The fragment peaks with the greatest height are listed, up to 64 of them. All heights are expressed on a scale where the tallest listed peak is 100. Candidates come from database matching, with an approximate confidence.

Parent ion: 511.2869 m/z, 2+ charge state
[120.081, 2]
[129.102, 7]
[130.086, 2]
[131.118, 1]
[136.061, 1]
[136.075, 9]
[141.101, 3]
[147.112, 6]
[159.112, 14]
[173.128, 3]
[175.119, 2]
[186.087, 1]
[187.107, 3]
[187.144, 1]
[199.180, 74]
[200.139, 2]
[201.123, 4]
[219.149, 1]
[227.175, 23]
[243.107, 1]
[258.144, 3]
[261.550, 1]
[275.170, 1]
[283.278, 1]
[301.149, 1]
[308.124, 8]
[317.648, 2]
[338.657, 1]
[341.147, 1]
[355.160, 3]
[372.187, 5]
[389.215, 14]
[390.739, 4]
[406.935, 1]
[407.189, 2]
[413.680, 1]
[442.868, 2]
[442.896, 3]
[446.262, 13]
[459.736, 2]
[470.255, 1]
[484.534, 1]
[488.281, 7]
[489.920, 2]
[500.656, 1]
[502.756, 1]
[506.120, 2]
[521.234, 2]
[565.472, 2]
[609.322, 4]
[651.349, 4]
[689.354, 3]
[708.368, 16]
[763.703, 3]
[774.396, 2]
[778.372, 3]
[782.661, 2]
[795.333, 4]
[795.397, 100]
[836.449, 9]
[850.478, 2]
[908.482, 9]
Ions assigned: 147.112 (y(1) +K); 275.170 (y(2) +Q); 389.215 (y(3) +N); 488.281 (y(4) +V); 651.349 (y(5) +Y); 708.368 (y(6) +G); 795.397 (y(7) +S); 908.482 (y(8) +L); 227.175 (b(2) +LL); 129.102 (y(1)-H2O); 130.086 (y(1)-NH3); 258.144 (y(2)-NH3); 372.187 (y(3)-NH3); 778.372 (y(7)-NH3); 199.180 (a(2)); 173.128 (int(LS-CO)); 201.123 (int(LS)); 243.107 (int(NQ)); 308.124 (int(SGY)); 407.189 (int(SGYV)); 136.075 (immonium Y)
First choice: LLSGYVNQK (very high)
Molecular formula: C46H76N12O14; Monoisotopic mass: 1020.5604 Da; Precursor error: -1.1 ppm; Intensity explained: 73%; Bonds covered: 8 of 8; Residues the ladder does not order: none

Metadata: Organism of origin: Arabidopsis thaliana. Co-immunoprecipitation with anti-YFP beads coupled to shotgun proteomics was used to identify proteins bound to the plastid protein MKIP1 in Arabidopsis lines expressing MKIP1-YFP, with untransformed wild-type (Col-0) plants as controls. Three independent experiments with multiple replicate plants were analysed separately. The sample: strain: Col-0; extract: anti-YFP co-immunoprecipitate. Digestion enzyme: trypsin. Acquisition was done on Q Exactive. Fragment peaks have been charge-reduced to 1+ wherever their charge could be determined.